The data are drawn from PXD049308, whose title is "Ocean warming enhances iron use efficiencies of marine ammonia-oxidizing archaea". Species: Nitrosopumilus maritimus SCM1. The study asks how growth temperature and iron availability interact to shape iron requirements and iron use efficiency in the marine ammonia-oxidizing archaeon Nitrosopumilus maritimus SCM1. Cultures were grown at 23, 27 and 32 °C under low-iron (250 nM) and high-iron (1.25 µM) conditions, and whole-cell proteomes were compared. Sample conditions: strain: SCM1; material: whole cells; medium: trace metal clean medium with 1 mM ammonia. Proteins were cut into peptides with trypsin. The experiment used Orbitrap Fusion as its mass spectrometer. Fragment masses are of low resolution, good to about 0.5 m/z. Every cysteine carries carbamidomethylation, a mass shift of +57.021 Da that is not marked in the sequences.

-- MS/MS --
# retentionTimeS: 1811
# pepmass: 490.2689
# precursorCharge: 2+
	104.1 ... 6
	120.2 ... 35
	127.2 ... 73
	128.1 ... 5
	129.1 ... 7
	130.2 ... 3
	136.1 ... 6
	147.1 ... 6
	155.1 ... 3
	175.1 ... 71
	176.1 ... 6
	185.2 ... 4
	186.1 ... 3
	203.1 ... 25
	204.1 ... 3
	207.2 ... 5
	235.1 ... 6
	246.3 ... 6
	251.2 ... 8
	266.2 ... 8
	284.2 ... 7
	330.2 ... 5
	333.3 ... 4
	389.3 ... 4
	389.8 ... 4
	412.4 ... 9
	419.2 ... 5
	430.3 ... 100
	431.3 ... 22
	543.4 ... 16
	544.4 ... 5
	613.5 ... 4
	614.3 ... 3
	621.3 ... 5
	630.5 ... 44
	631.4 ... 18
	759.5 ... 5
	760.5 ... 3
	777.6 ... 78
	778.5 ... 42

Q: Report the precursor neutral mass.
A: 978.523 Da. Working: subtract the proton mass 1.00728 from the m/z, then multiply by 2.

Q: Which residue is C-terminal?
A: K, lysine.

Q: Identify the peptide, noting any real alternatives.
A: {"AMFSIPSVK": "confident, 99%"}

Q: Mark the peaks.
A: [(104.1, "immonium M"), (120.2, "immonium F"), (129.1, "y1-H2O"), (147.1, "y1"), (175.1, "a2"), (185.2, "b2-H2O"), (203.1, "b2"), (246.3, "y2"), (333.3, "y3"), (389.3, "y7^2"), (412.4, "y4-H2O"), (419.2, "b4-H2O"), (430.3, "y4"), (431.3, "y4+i"), (543.4, "y5"), (544.4, "y5+i"), (613.5, "y6-NH3"), (630.5, "y6"), (631.4, "y6+i"), (759.5, "y7-H2O"), (777.6, "y7"), (778.5, "y7+i")]

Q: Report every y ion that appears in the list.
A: y1, y2, y3, y4, y5, y6 and y7.

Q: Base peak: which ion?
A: mz=430.3; ion=y4; description=the last 4 residues (PSVK), charge 1+

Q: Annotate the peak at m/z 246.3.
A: Assignment for m/z 246.3: y2, i.e. the last 2 residues (VK), charge 1+.

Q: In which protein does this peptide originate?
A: Chorismate synthase (aroC, A9A230), residues 239 to 247.